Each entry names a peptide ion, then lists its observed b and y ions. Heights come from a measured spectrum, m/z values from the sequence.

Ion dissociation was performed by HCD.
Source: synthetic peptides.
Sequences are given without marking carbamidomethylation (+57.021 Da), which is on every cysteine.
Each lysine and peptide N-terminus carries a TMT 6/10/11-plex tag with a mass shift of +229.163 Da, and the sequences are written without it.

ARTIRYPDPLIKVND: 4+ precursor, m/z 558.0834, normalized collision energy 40
229.158[2] = b2++,248.088[2] = y2+,276.519[3] = b5+++
330.873[1] = b6+++,363.224[2] = b7+++,401.566[100] = b8+++
414.274[1] = b5++,433.917[4] = b9+++,471.612[3] = b10+++
544.332[1] = b7++,601.846[23] = b8++,628.393[4] = b12+++
650.372[2] = b9++,704.414[6] = y4+,706.914[3] = b10++
763.456[1] = b11++,817.498[3] = y5+,1027.635[9] = y7+

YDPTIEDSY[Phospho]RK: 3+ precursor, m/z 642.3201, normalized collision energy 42
266.692[1] = y2++,376.276[27] = y1+,388.207[3] = y3++
393.234[18] = b1+,431.723[41] = y4++,489.236[11] = y5++
508.260[100] = b2+,553.758[2] = y6++,605.313[4] = b3+
610.300[4] = y7++,706.361[18] = b4+,709.350[27] = y9++
766.863[2] = y10++,775.342[1] = b10++,775.406[1] = y3+
819.445[5] = b5+,862.439[3] = y4+,948.488[3] = b6+
977.465[2] = y5+,1063.515[6] = b7+,1106.508[2] = y6+
1219.592[1] = y7+,1320.640[1] = y8+,1417.693[1] = y9+

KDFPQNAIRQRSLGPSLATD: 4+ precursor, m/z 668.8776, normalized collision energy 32
235.092[40] = y2+,351.731[100] = b2++,425.265[20] = b3++
630.361[10] = b7++,789.794[10] = b17+++,813.473[30] = b18+++
912.490[10] = y17++,986.024[20] = y18++